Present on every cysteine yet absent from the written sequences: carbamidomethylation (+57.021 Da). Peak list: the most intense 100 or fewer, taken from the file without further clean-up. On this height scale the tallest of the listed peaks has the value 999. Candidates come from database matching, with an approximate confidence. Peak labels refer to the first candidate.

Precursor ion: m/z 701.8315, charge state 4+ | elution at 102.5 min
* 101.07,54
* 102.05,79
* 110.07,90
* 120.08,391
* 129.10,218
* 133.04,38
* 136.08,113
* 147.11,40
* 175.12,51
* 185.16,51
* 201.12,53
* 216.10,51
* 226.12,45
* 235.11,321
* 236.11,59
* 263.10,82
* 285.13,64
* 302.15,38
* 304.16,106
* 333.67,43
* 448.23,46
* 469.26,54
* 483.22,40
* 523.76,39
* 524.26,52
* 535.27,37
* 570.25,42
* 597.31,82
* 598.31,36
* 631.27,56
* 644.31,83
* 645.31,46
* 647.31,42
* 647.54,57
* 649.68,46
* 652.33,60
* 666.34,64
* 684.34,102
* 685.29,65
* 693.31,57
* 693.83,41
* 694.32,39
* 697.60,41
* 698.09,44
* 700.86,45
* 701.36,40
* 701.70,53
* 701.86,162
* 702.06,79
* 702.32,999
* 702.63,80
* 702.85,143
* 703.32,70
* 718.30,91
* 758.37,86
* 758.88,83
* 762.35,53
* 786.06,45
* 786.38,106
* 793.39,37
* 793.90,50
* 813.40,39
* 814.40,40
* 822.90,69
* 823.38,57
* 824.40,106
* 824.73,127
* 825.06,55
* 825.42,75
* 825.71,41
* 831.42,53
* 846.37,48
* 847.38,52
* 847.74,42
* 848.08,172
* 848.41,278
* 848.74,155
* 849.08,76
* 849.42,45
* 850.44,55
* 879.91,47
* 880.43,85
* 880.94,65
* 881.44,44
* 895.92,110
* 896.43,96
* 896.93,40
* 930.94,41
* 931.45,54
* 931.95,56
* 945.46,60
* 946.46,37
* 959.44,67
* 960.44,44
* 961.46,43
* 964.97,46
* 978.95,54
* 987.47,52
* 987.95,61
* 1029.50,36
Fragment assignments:
101.07,imm(Q)
102.05,imm(E)
110.07,imm(H)
120.08,imm(F)
175.12,y1
285.13,b2
304.16,y2
333.67,b6-H2O^2+
469.26,b4
523.76,b9^2+
535.27,y9-H2O^2+
597.31,b5
598.31,b5 13C
631.27,y5
644.31,y11^2+
666.34,b6-H2O
684.34,b6
718.30,y6
758.37,y13^2+
758.88,y13^2+ 13C
813.40,b7-H2O
814.40,b7-NH3
822.90,y14^2+
831.42,b7
846.37,y7
879.91,y15^2+
945.46,b8
946.46,b8 13C
959.44,y8
960.44,y8 13C
978.95,y17-NH3^2+
987.47,y17^2+
1029.50,b9-NH3
Candidates, best first:
#1 HFLAQSFNTNEDIAEKLQSPDDER, 99%
Elemental formula: C120H182N34O44 | Error: -2.9 ppm

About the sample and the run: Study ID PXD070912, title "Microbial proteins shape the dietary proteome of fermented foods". Bead-beating lysis in 5% SDS, S-Trap digestion with trypsin, 1 µg peptides on 75 cm PepMap C18 nanoLC, 140 min gradient, Orbitrap Exploris 480 DDA top-15. Sample details: material: tempeh; extract: SDS lysate, S-Trap tryptic peptides. The digesting enzyme was trypsin. Mass spectrometer: Orbitrap Exploris 480. Fragmentation method: HCD.